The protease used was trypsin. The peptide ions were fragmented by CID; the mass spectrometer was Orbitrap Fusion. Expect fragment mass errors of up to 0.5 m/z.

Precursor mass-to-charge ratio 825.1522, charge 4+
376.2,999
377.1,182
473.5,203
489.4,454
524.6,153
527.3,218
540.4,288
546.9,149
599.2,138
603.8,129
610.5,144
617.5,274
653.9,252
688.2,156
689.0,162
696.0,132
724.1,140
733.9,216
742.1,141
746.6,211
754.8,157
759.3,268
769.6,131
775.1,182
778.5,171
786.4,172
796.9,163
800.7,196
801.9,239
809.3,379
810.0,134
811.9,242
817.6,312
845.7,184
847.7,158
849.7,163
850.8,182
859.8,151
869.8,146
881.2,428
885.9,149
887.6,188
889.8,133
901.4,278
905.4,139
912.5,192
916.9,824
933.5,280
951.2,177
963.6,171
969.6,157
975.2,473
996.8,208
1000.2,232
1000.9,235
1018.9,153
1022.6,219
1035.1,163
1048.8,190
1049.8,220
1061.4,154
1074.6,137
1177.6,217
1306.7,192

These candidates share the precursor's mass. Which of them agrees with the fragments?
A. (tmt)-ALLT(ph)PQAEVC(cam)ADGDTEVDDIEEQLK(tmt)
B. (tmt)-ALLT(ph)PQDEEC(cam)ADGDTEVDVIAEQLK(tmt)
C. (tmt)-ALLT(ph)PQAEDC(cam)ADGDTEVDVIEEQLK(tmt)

Select B ((tmt)-ALLT(ph)PQDEEC(cam)ADGDTEVDVIAEQLK(tmt)). b and y ions matched in the spectrum: 7 for A, 14 for B and 6 for C.

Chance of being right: 99%
Fragment matches: y1+ 376.2, y2+ 489.4, y3+ 617.5, y4+ 746.6, y5+ 817.6, y14++ 881.2, y15++ 916.9, y16++ 996.8, y17++ 1061.4, b3+ 527.3, b6+ 933.5, b8+ 1177.6, b9+ 1306.7, b15++ 963.6, b4-H3PO4+ 610.5, precursor-H3PO4++++ 800.7, y1+ iso1 377.1